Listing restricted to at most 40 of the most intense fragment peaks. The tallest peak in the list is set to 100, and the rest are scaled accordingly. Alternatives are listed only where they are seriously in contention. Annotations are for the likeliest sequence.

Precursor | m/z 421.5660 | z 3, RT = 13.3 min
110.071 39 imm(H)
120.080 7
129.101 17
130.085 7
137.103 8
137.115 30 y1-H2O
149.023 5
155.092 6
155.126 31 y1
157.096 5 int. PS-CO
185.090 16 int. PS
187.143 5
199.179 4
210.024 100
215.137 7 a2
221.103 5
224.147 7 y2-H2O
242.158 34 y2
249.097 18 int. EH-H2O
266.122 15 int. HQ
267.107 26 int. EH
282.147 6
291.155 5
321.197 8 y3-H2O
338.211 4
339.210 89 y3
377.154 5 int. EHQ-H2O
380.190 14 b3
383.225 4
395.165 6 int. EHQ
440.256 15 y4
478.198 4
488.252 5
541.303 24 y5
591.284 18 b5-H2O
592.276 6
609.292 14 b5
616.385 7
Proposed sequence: IEHQTITTPSK[Label:13C(6)15N(2)]
Probability correct: 0.99
Runners-up: none close
PTMs: a heavy SILAC label on K11; Molecular formula: C48[13C]6H91N13[15N]2O19; Precursor mass error: +0.3 ppm; Cleavages seen: 7 of 10; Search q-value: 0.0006; From protein: Replication factor C subunit 3 (RFC3, P40938); Position in protein: 69-79; Measured neutral mass: 1261.676 Da; Stretches of unproven order: I1-H3, Q4-T5

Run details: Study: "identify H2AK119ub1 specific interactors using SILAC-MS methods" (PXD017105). Sample: Homo sapiens. The study seeks nuclear proteins that bind specifically to nucleosomes carrying H2A lysine 119 monoubiquitination. Immobilised unmodified H2A or H2AK119ub1 mononucleosomes were incubated with SILAC light or heavy 293T nuclear extracts, and the pull-downs were combined and analysed in forward and label-swapped reverse experiments, each in duplicate. The sample: strain: HEK293T; material: nuclear extract pull-down; extract: mononucleosome pull-down, in-gel digest; bait: H2AK119ub1 mononucleosome and unmodified H2A mononucleosome mixed. Protease: trypsin. Setup: Q Exactive, HCD.